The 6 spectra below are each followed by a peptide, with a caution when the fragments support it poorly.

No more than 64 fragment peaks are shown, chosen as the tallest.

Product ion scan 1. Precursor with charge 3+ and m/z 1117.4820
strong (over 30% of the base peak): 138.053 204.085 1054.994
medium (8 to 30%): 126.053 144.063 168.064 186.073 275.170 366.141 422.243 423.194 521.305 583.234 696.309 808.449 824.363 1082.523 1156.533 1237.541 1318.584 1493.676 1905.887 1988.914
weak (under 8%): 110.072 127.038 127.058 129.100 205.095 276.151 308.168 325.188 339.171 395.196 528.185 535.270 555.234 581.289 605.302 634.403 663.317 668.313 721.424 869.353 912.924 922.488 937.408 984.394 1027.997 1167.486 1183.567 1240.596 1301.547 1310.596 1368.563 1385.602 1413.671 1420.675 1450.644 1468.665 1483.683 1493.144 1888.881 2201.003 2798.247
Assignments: 275.170: y_3; 422.243: y_4; 521.305: y_5; 634.403: y_6; 721.424: y_7; 808.449: y_8; 922.488: y_9; 1082.523: y_10; 1483.683: y_13; 423.194: b_4; 583.234: b_5; 696.309: b_6; 824.363: b_7; 984.394: b_8; 1385.602: b_12; 129.100: y_1-H2O; 1167.486: b_10-H2O; 1368.563: b_12-NH3; 555.234: a_5; 668.313: a_6; 138.053: oxonium HexNAc fragment; 168.064: oxonium HexNAc-2H2O; 186.073: oxonium HexNAc-H2O; 204.085: oxonium HexNAc; 366.141: oxonium HexHexNAc; 528.185: oxonium Hex2HexNAc; 1054.994: Y1^2; 1156.533: Y2^2; 1237.541: Y3^2; 1318.584: Y4^2; 1905.887: Y0; 2798.247: Y5; 205.095: int. FG; 308.168: int. GIH; 110.072: imm H
Interpretation: DGIHC[Carbamidomethyl]LQC[Carbamidomethyl]NSSLVFGAK carrying about 1445 Da of N-glycan of unsettled composition
Est. probability: 0.90

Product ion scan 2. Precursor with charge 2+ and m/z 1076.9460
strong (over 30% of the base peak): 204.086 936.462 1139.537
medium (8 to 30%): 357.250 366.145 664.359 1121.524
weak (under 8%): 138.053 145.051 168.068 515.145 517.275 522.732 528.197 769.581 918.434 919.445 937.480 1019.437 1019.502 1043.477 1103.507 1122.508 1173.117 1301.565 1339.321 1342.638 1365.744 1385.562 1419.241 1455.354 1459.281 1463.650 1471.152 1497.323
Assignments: 357.250: y_3; 517.275: y_4; 664.359: y_5; 138.053: oxonium HexNAc fragment; 168.068: oxonium HexNAc-2H2O; 204.086: oxonium HexNAc; 366.145: oxonium HexHexNAc; 528.197: oxonium Hex2HexNAc; 936.462: Y0; 1139.537: Y1; 1342.638: Y2
Interpretation: N[Glycan:HexNAc2Hex5]GTFC[Carbamidomethyl]PLK
Est. probability: 0.90
Mass error: +0.5 ppm; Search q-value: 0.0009

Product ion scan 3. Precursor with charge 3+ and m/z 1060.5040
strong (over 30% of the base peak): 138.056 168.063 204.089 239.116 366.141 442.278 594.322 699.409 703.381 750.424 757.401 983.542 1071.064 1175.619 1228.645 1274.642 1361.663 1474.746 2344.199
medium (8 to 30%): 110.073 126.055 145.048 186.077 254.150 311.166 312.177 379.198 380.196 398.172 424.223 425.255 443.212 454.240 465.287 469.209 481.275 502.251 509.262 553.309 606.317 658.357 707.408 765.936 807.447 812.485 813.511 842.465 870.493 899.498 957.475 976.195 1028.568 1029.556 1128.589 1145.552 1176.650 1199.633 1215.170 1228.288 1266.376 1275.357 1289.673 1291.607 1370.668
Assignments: no ion series assigned
Interpretation: unidentified

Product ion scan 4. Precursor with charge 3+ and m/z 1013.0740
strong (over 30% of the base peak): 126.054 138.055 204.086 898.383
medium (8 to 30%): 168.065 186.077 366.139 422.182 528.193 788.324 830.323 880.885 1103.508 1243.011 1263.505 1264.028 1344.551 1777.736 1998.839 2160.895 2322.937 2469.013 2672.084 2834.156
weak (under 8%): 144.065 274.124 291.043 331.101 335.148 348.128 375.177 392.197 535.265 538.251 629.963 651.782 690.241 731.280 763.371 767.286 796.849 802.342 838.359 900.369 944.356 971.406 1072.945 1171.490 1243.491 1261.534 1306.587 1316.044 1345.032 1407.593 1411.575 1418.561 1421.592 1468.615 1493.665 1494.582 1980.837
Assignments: 335.148: y_2; 422.182: y_3; 535.265: y_4; 274.124: b_2; 375.177: b_3; 830.323: b_7; 944.356: b_8; 1171.490: b_10; 1418.561: b_12; 651.782: y_11-NH3^2; 731.280: y_12-H2O^2; 138.055: oxonium HexNAc fragment; 144.065: oxonium HexNAc fragment; 168.065: oxonium HexNAc-2H2O; 186.077: oxonium HexNAc-H2O; 204.086: oxonium HexNAc; 366.139: oxonium HexHexNAc; 528.193: oxonium Hex2HexNAc; 796.849: Y0^2; 898.383: Y1^2; 971.406: Y1+Fuc^2; 1072.945: Y2+Fuc^2; 1243.011: Y5^2; 1998.839: Y2; 2160.895: Y3; 2322.937: Y4
Interpretation: LC[Carbamidomethyl]TC[Carbamidomethyl]SAHNN[Glycan:HexNAc4Hex3Fuc1]ISC[Carbamidomethyl]R
Est. probability: 0.90
Mass error: +0.3 ppm; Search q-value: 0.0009

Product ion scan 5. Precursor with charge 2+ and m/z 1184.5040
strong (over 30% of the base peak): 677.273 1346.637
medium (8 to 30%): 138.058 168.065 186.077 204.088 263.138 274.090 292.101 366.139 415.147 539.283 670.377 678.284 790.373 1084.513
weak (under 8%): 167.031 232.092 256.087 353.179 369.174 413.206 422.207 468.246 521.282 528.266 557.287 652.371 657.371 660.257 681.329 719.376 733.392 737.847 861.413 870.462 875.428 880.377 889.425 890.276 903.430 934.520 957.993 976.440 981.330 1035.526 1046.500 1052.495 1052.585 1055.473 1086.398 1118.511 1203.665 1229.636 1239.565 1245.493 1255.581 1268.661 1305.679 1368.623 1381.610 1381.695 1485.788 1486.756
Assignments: no ion series assigned
Interpretation: no confident match

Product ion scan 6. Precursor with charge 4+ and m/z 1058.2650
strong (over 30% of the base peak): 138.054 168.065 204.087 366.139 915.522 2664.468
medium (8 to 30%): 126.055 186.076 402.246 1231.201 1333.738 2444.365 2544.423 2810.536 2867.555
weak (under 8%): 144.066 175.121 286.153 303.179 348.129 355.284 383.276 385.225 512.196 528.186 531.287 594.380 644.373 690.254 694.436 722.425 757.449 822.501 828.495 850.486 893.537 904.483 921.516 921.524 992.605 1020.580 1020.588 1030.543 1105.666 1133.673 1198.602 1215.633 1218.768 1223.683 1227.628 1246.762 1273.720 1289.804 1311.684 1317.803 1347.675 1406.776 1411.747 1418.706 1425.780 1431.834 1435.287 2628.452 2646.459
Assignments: 175.121: y_1; 303.179: y_2; 402.246: y_3; 531.287: y_4; 644.373: y_5; 757.449: y_6; 828.495: y_7; 915.522: y_8; 1030.543: y_9; 1215.633: y_11; 383.276: b_3; 594.380: b_5; 722.425: b_6; 850.486: b_7; 921.524: b_8; 1020.588: b_9; 1133.673: b_10; 1246.762: b_11; 1317.803: b_12; 1431.834: b_13; 286.153: y_2-NH3; 385.225: y_3-NH3; 1198.602: y_11-NH3; 1311.684: y_12-NH3; 904.483: b_8-NH3; 355.284: a_3; 694.436: a_6; 1218.768: a_11; 1289.804: a_12; 138.054: oxonium HexNAc fragment; 144.066: oxonium HexNAc fragment; 168.065: oxonium HexNAc-2H2O; 186.076: oxonium HexNAc-H2O; 204.087: oxonium HexNAc; 366.139: oxonium HexHexNAc; 512.196: oxonium HexHexNAcFuc; 528.186: oxonium Hex2HexNAc; 1231.201: Y0^2; 2664.468: Y1; 2810.536: Y1+Fuc; 2867.555: Y2
Interpretation: LLRPNQQAVILAN[Glycan:HexNAc4Hex5Fuc1]DSAILEVQR
Est. probability: 0.90
Mass error: +2.4 ppm; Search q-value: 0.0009

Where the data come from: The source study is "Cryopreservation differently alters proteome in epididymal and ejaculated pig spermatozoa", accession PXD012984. The sample was taken from Sus scrofa domesticus. Sperm pellets extracted in urea/thiourea/CHAPS buffer, cleaned by 1D SDS-PAGE, in-gel trypsin digestion; nanoLC C18 180 min gradient on TripleTOF 5600, data-dependent acquisition for the spectral library and SWATH for quantification. Sample details: material: spermatozoa. Proteins were cut into peptides with trypsin. The instrument in this experiment was TripleTOF 5600.